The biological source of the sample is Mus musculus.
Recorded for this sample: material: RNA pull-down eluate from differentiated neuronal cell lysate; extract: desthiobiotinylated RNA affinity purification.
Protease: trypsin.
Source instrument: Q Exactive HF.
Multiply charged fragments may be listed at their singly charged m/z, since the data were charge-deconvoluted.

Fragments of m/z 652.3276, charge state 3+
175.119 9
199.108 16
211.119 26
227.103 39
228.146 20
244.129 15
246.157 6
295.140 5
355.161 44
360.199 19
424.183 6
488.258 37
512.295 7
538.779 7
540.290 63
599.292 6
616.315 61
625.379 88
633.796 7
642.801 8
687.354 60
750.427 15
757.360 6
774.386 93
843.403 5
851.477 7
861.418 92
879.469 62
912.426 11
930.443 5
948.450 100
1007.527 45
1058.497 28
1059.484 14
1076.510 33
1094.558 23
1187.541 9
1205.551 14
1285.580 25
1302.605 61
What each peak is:
m/z 175.119: y1 +R
m/z 246.157: y2 +A
m/z 360.199: y3 +N
m/z 488.258: y4 +Q
m/z 616.315: y5 +Q
m/z 687.354: y6 +A
m/z 774.386: y7 +S
m/z 861.418: y8 +S
m/z 948.450: y9 +S
m/z 1076.510: y10 +Q
m/z 1205.551: y11 +E
m/z 1302.605: y12 +P
m/z 228.146: b2 +AR
m/z 540.290: b5 +PSQ
m/z 750.427: b7 +LP
m/z 879.469: b8 +E
m/z 1007.527: b9 +Q
m/z 1094.558: b10 +S
m/z 599.292: y5-NH3
m/z 757.360: y7-NH3
m/z 843.403: y8-H2O
m/z 930.443: y9-H2O
m/z 1058.497: y10-H2O
m/z 1059.484: y10-NH3
m/z 1187.541: y11-H2O
m/z 1285.580: y12-NH3
m/z 642.801: y12-H2O^2+
m/z 211.119: b2-NH3
m/z 538.779: b10-H2O^2+
m/z 512.295: a5
m/z 851.477: a8
m/z 199.108: internal PE-CO
m/z 227.103: internal PE
m/z 355.161: internal PEQ
Likeliest peptide: ARPSQLPEQSSSAQQNAR - 99%
Modified residues: none
Formula: C78H131N29O30
Calculated monoisotopic mass: 1953.9617 Da
Mass error: -0.4 ppm
Matched intensity: 89%
Cleavages seen: 14 of 17
From protein: Isoform 2 of Kinesin-like protein KIF2A (Kif2a, P28740-2)
Measured neutral mass: 1953.961 Da